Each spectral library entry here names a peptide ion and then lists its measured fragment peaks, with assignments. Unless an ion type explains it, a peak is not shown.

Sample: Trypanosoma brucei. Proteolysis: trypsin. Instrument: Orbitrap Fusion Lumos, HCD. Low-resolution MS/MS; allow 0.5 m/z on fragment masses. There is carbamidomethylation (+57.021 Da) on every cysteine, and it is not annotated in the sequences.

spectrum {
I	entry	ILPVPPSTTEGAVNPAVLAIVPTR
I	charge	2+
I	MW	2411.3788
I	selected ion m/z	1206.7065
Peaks
> 199.14 | 3 <a2>
> 227.22 | 6 <b2>
> 324.26 | 7 <b3>
> 373.24 | 3 <y3>
> 472.33 | 2 <y4>
> 769.63 | 2 <y7>
> 995.85 | 100 <y20 2+>
> 1036.79 | 5 <y10>
> 1150.77 | 4 <y11>
> 1151.83 | 3 <y11 iso1>
> 1249.92 | 2 <y12>
> 1250.91 | 2 <y12 iso1>
> 1377.85 | 4 <y14>
> 1378.90 | 3 <y14 iso1>
> 1893.09 | 3 <y19>
> 1990.20 | 12 <y20>
> 1991.22 | 14 <y20 iso1>
}
Match probability: 90%

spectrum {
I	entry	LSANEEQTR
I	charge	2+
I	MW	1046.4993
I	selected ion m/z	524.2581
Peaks
> 173.11 | 41 <a2>
> 175.15 | 19 <y1>
> 183.12 | 33 <b2-H2O>
> 201.09 | 27 <b2>
> 254.15 | 34 <b3-H2O>
> 276.15 | 14 <y2>
> 369.14 | 5 <b4-NH3>
> 388.76 | 10 <y6 2+>
> 404.28 | 28 <y3>
> 405.34 | 6 <y3 iso1>
> 498.28 | 5 <b5-NH3>
> 533.29 | 48 <y4>
> 534.27 | 10 <y4 iso1>
> 644.42 | 9 <b6>
> 662.38 | 48 <y5>
> 663.42 | 12 <y5 iso1>
> 759.36 | 14 <y6-NH3>
> 760.37 | 5 <y6-NH3 iso1>
> 776.44 | 65 <y6>
> 777.43 | 25 <y6 iso1>
> 830.45 | 10 <y7-NH3>
> 847.46 | 98 <y7>
> 848.49 | 46 <y7 iso1>
> 916.52 | 11 <y8-H2O>
> 917.45 | 16 <y8-NH3>
> 918.45 | 6 <y8-NH3 iso1>
> 934.53 | 100 <y8>
> 935.52 | 48 <y8 iso1>
}
Match probability: 99%

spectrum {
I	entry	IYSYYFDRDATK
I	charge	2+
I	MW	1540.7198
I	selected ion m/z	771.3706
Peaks
> 136.10 | 66 <immonium Y>
> 147.16 | 22 <y1>
> 249.17 | 77 <a2>
> 277.15 | 40 <b2>
> 319.26 | 11 <y3>
> 364.20 | 23 <b3>
> 508.45 | 6 <y8 2+>
> 590.22 | 41 <y5 or y9 2+>
> 633.37 | 31 <y10 2+>
> 705.48 | 17 <y6>
> 706.45 | 7 <y6 iso1>
> 715.12 | 36 <y11 2+>
> 852.49 | 38 <y7>
> 853.48 | 14 <y7 iso1>
> 998.54 | 14 <y8-NH3>
> 1015.57 | 50 <y8>
> 1016.47 | 20 <y8 iso1>
> 1178.61 | 34 <y9>
> 1179.67 | 11 <y9 iso1>
> 1223.61 | 13 <b9>
> 1224.64 | 6 <b9 iso1>
> 1248.62 | 13 <y10-NH3>
> 1265.69 | 100 <y10>
> 1266.67 | 65 <y10 iso1>
> 1294.73 | 7 <b10>
> 1295.68 | 5 <b10 iso1>
> 1395.76 | 8 <b11>
> 1428.74 | 21 <y11>
> 1429.74 | 15 <y11 iso1>
}
Match probability: 99%